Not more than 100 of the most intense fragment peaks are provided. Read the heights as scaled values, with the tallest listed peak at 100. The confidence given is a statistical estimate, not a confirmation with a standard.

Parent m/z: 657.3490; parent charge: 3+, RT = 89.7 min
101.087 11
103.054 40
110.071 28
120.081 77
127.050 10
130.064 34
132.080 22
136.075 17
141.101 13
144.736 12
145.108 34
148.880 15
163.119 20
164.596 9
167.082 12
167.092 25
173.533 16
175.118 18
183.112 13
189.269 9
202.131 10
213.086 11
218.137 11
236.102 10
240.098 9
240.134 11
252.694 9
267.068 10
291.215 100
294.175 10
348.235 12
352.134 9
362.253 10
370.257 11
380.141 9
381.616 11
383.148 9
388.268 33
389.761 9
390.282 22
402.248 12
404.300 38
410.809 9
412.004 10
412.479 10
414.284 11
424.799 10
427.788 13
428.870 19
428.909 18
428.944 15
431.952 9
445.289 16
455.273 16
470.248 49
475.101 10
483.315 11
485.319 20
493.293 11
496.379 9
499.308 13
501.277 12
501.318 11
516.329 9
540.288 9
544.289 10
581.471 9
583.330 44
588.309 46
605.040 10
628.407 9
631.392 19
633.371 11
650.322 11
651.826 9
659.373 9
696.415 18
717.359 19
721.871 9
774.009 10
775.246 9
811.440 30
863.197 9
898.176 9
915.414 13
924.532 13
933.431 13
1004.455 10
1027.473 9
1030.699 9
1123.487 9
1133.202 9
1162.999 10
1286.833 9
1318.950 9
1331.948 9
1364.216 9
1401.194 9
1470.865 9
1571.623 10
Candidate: [iTRAQ4plex]-GLGTDEDTIIDIITH[Carbamidomethyl]R
How sure: 0.75
Runners-up: other, probability 0.25
Observed mass: 1969.025 Da
Assignments: {"y1 +R": 175.118, "y3 +TH[Carbamidomethyl]": 470.248, "y4 +I": 583.330, "y5 +I": 696.415, "y6 +D": 811.440, "y7 +I": 924.532, "b1 +[iTRAQ4plex]-G": 202.131, "b5": 588.309, "b6 +E": 717.359, "b8 +DT": 933.431, "b4-H2O": 455.273, "b8-H2O": 915.414, "imm. H": 110.071, "cleaved tag": 145.108}

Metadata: Derived from Homo sapiens. The sample: material: brain vessel tissue; groups in itraq mix: control and three intracranial aneurysm subgroups (pooled). The peptides result from digestion with trypsin. The instrument in this experiment was LTQ Orbitrap; ions were fragmented by HCD.